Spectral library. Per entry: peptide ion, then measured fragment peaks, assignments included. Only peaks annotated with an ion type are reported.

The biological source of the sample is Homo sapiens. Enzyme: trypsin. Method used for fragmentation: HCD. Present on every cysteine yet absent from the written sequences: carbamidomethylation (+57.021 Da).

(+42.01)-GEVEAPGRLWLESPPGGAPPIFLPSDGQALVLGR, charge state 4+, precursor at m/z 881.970
101.0714 (I=14) = immonium Q
102.0549 (I=11) = immonium E
120.0808 (I=85) = immonium F
175.1191 (I=13) = y1+
185.0918 (I=11) = int(SP)
185.1275 (I=11) = int(AL)
201.0865 (I=30) = a2+
215.1392 (I=14) = int(LE-CO)
229.0813 (I=20) = b2+
232.1399 (I=11) = y2+
243.1328 (I=26) = int(LE)
300.1556 (I=14) = a3+
308.1960 (I=25) = int(PPI)
328.1500 (I=36) = b3+
345.2242 (I=12) = y3+
380.1927 (I=16) = int(PPGGA)
444.2940 (I=11) = y4+
455.2663 (I=20) = int(PPIF)
457.1919 (I=33) = b4+
528.2270 (I=12) = b5+
556.8060 (I=76) = y11++
568.3488 (I=13) = int(PPIFL)
613.3549 (I=12) = y12++
813.4960 (I=16) = y8+
840.4797 (I=26) = y16++
981.5460 (I=13) = y20++
1015.5456 (I=13) = y10+
1030.0715 (I=16) = y21++
1030.5681 (I=22) = y21++ 13C
1112.6036 (I=100) = y11+
1137.5739 (I=12) = b10+
1379.6912 (I=15) = b12+
1466.7268 (I=41) = b13+
ID confidence: 99%

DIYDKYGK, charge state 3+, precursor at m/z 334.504
129.1028 (I=99) = y1-H2O+
130.0869 (I=15) = y1-NH3+
136.0762 (I=100) = immonium Y
147.1134 (I=17) = y1+
186.1244 (I=7) = y2-H2O+
201.1240 (I=97) = a2+
204.1351 (I=16) = y2+
305.6644 (I=8) = y5++
367.1987 (I=32) = y3+
378.6851 (I=6) = y6-NH3++
387.1965 (I=29) = y6++
407.1927 (I=7) = int(YDK)
477.2815 (I=5) = y4-H2O+
495.2945 (I=17) = y4+
592.3106 (I=6) = y5-H2O+
610.3217 (I=39) = y5+
ID confidence: 99%

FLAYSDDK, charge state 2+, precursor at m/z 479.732
120.0814 (I=36) = immonium F
129.1028 (I=2) = y1-H2O+
136.0763 (I=1) = immonium Y
147.1132 (I=2) = y1+
207.1137 (I=1) = int(AY-CO)
233.1655 (I=76) = a2+
235.1082 (I=1) = int(AY)
261.1606 (I=33) = b2+
262.1404 (I=9) = y2+
332.1976 (I=7) = b3+
377.1681 (I=1) = y3+
406.1973 (I=2) = y7++
464.2004 (I=9) = y4+
627.2640 (I=18) = y5+
680.2957 (I=1) = y6-H2O+
698.3014 (I=100) = y6+
811.3863 (I=13) = y7+
ID confidence: 99%

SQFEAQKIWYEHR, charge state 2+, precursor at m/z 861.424
101.0710 (I=12) = immonium Q
110.0713 (I=14) = immonium H
120.0807 (I=18) = immonium F
136.0751 (I=17) = immonium Y
175.1185 (I=57) = y1+
199.0707 (I=13) = b2-NH3+
216.0973 (I=100) = b2+
257.1616 (I=7) = int(QK)
277.1175 (I=19) = int(FE)
312.1769 (I=65) = y2+
348.1541 (I=18) = int(FEA)
363.1654 (I=27) = b3+
441.2204 (I=21) = y3+
474.1981 (I=7) = b4-H2O+
476.2159 (I=8) = int(QFEA)
492.2092 (I=19) = b4+
545.2338 (I=7) = b5-H2O+
563.2457 (I=19) = b5+
604.2842 (I=32) = y4+
615.8189 (I=9) = y9++
616.3244 (I=13) = y9++ 13C
680.3411 (I=11) = y10++
691.3022 (I=11) = b6+
753.8759 (I=38) = y11++
790.3605 (I=83) = y5+
809.3917 (I=7) = y12-NH3++
819.3926 (I=8) = b7+
852.4093 (I=17) = precursor-H2O++
852.9128 (I=33) = precursor-NH3++
903.4451 (I=64) = y6+
932.4821 (I=26) = b8+
1031.5386 (I=43) = y7+
1159.5980 (I=29) = y8+
1230.6323 (I=36) = y9+
1359.6746 (I=13) = y10+
1360.6755 (I=16) = y10+ 13C
1506.7555 (I=24) = y11+
ID confidence: 99%